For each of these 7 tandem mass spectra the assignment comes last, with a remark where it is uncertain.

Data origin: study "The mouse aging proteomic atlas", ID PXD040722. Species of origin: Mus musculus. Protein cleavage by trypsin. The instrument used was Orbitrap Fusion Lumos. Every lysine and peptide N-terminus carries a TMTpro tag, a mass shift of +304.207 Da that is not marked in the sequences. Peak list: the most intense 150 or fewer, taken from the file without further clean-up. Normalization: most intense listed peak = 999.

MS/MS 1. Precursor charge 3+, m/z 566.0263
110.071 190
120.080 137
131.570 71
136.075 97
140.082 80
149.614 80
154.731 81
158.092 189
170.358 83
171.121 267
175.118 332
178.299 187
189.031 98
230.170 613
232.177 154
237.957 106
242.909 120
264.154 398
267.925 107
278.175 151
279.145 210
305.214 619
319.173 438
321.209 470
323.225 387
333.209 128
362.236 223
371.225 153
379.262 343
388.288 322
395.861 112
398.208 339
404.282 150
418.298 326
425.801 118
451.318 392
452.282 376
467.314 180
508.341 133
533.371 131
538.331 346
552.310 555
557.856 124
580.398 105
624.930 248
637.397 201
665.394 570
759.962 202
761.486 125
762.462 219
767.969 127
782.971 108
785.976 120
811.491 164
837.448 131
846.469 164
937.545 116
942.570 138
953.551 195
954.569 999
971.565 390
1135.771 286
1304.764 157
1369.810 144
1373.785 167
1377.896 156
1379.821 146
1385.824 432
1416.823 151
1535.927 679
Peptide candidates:
#1 LKLTALEGSR	possible
Marked peaks: {"305.214": "whole tag", "319.173": "y3+", "175.118": "y1+", "418.298": "b1+", "1135.771": "b5+", "624.930": "b6++", "158.092": "y1-NH3+", "846.469": "y8+", "1377.896": "b7+", "761.486": "b9++", "425.801": "b2++"}

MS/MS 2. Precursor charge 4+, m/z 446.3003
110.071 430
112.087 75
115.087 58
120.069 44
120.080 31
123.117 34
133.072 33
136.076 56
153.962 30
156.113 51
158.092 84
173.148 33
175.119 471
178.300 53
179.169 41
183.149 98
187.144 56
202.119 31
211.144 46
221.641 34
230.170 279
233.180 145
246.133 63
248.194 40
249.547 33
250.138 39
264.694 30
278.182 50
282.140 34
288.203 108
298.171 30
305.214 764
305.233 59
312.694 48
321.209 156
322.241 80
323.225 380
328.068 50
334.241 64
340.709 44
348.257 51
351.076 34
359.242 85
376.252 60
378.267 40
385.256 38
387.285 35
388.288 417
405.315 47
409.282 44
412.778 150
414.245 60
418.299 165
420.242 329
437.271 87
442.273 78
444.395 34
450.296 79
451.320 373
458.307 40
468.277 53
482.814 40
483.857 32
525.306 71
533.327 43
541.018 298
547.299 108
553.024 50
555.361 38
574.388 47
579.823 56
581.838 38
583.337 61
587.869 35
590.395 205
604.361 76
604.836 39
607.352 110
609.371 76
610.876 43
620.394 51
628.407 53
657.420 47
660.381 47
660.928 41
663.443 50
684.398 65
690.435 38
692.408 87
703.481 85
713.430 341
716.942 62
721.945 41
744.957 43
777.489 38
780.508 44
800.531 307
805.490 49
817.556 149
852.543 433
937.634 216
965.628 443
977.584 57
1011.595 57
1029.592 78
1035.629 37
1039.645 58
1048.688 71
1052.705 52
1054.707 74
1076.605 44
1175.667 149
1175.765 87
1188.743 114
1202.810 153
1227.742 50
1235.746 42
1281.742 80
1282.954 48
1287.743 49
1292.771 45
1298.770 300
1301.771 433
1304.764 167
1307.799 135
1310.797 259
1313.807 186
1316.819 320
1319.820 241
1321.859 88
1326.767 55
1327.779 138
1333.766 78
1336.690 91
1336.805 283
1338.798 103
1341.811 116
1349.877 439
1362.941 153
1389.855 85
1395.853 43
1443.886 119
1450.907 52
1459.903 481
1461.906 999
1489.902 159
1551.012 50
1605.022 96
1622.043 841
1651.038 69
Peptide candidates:
#1 DKIPIRK	likely
Marked peaks: {"305.214": "whole tag", "965.628": "b3+", "852.543": "b2+", "451.320": "y1+", "420.242": "b1+", "800.531": "y4-NH3+", "937.634": "a3+", "590.395": "y2-NH3+", "1362.941": "y6+", "817.556": "y4+", "1175.765": "b5+", "703.481": "y3-NH3+", "112.087": "imm(R-NH3)", "409.282": "y4++"}

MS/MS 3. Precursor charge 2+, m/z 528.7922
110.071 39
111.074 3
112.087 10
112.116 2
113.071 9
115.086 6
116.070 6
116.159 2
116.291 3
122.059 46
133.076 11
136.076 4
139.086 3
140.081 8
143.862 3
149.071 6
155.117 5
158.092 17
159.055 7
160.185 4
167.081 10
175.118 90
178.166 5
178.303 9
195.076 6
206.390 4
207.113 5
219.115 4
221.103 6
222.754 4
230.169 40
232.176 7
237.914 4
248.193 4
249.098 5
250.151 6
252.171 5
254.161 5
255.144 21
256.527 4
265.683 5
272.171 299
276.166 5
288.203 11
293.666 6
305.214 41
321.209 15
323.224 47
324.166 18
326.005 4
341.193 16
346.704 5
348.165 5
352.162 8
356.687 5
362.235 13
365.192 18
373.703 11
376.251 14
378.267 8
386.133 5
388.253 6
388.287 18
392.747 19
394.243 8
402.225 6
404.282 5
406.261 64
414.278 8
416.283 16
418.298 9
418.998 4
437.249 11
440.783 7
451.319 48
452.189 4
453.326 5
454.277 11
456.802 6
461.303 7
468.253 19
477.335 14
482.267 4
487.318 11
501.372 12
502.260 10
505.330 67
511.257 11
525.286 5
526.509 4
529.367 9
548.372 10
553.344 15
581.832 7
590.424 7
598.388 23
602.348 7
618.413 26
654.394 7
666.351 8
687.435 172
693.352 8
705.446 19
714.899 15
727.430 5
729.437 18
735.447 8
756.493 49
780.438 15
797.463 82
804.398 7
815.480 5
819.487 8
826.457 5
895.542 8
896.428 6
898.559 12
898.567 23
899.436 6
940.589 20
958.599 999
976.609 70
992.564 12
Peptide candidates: no peptide assigned

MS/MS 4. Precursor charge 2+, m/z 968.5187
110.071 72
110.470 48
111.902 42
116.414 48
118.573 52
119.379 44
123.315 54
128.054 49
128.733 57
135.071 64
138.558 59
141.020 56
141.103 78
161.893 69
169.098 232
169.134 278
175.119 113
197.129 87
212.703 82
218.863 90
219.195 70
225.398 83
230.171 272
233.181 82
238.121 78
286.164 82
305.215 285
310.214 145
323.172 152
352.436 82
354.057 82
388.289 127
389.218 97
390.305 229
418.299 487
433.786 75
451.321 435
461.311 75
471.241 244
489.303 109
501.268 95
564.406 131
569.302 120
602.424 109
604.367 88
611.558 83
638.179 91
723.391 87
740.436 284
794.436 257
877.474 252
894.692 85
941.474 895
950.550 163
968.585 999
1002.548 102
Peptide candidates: unknown

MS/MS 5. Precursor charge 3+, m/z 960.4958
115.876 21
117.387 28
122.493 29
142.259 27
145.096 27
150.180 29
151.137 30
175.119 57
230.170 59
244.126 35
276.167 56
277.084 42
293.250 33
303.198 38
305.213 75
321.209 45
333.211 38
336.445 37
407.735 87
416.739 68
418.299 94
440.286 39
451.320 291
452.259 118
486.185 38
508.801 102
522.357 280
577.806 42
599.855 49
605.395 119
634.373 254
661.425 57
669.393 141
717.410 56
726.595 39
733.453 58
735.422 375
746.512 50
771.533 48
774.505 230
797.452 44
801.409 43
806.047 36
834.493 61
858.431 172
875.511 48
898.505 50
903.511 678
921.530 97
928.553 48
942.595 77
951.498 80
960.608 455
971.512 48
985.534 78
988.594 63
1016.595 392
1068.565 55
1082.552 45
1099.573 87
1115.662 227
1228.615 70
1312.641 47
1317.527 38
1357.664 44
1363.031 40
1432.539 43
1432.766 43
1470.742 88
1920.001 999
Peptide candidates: none found

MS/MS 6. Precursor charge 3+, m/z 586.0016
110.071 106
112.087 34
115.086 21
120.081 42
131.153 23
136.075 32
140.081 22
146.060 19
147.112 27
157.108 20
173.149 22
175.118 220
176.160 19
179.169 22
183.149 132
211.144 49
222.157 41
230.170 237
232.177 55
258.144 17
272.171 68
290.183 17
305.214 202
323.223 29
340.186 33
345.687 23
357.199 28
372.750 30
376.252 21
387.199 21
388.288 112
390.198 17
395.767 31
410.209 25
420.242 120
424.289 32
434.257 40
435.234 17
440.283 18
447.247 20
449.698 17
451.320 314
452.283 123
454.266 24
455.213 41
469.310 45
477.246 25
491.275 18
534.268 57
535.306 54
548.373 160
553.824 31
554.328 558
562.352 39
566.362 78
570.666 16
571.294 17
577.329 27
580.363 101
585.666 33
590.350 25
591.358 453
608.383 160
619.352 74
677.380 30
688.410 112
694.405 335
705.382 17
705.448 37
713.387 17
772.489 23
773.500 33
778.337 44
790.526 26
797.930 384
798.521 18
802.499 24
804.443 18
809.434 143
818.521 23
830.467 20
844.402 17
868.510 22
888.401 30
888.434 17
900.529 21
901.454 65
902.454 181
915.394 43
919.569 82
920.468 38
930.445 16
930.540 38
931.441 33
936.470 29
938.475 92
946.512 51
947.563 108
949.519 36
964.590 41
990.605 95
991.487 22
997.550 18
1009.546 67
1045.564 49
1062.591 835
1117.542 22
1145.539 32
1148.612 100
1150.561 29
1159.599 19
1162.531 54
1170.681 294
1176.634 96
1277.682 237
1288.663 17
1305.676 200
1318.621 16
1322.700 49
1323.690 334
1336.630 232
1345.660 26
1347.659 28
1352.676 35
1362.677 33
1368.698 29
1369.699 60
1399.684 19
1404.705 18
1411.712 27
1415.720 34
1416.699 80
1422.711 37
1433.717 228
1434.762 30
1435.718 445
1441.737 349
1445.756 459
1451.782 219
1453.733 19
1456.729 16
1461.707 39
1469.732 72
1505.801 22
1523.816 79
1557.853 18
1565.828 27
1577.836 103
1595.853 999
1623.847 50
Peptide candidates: unassigned

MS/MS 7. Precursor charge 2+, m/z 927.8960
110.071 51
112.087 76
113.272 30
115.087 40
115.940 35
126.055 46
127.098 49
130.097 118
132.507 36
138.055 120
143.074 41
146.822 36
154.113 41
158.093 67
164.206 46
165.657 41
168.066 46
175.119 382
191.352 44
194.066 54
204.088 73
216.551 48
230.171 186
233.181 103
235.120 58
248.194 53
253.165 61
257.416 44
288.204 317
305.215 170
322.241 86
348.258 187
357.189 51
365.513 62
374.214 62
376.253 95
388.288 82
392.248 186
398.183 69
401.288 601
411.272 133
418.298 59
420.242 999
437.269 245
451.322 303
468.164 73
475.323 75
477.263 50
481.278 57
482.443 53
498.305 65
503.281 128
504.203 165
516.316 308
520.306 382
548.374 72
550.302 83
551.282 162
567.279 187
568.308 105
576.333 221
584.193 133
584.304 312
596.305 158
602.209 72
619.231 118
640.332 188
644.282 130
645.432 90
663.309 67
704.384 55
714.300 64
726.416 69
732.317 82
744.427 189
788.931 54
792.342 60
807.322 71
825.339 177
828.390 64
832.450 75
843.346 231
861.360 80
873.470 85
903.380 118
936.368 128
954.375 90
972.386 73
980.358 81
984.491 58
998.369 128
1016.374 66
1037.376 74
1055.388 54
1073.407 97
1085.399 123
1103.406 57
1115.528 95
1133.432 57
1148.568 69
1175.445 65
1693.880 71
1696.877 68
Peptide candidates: no peptide assigned